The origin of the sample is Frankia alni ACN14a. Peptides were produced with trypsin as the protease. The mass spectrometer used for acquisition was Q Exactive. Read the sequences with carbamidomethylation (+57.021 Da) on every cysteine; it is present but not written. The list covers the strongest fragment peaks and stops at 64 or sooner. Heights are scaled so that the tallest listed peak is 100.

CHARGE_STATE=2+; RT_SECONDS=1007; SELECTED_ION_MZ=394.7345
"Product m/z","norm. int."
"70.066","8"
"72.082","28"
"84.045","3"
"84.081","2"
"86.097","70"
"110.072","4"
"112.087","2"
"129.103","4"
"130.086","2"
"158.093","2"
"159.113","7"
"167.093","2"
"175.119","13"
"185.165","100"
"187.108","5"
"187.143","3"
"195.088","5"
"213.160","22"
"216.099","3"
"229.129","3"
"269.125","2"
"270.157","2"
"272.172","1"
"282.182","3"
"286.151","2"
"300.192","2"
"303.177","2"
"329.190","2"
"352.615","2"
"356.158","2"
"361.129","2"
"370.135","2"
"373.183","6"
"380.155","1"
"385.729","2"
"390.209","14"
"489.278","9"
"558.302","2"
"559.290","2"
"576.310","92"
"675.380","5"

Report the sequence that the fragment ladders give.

Precursor at m/z 394.7345 and 2+, hence neutral mass 787.454 Da.

y series read C-terminus first; origin at water plus a proton (19.018):
y1 175.119: +156.101 = R
y2 303.177: +128.058 = Q
y3 390.209: +87.032 = S
y4 489.278: +99.069 = V
y5 576.310: +87.032 = S
y6 675.380: +99.070 = V
Between the last y ion and the whole peptide (MH+): 113.08 = L/I

Here is the b series, read from the N-terminus and starting from a proton (1.007):
b2 213.160: +212.153 = a gap (could be L/I + V, in either order)
b3 300.192: +87.032 = S

The assignment is LVSVSQR, and calculation gives its mass as 787.455 Da. The steps do not tell L from I, so the letters chosen there are not shown by the ladders.

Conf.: 99%
Peak annotations:
y1 +R	175.119
y2 +Q	303.177
y3 +S	390.209
y4 +V	489.278
y5 +S	576.310
y6 +V	675.380
b2 +LV	213.160
b3 +S	300.192
y1-NH3	158.093
y2-NH3	286.151
y3-NH3	373.183
y5-H2O	558.302
y6-H2O^2	329.190
b3-H2O	282.182
a2	185.165
p-H2O^2	385.729
int VS-CO	159.113
int VS	187.108
int SQ	216.099
imm. V	72.082
imm. Q-NH3	84.045
imm. L/I	86.097
imm. R-NH3	112.087